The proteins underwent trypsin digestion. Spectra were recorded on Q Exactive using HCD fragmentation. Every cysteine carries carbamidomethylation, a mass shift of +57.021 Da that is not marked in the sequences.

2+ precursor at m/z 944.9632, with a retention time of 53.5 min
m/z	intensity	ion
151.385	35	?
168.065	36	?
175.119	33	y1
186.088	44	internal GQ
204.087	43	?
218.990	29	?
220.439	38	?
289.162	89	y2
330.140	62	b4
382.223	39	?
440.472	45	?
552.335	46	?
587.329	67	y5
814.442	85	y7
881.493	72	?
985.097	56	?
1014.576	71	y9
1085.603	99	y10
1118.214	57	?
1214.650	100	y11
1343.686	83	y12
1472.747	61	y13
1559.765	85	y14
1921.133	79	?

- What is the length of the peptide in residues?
  Its length is 18 residues.

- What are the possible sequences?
  1. SGGQSEEEASLNLNAINR, very strong, 99%

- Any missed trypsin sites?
  Missed cleavages: none.

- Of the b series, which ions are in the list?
  b4.

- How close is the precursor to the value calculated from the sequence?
  Computed m/z 944.9534, giving +10.4 ppm error.

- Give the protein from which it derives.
  Fructose-bisphosphate aldolase C (Aldoc, P05063), residues 272 to 289.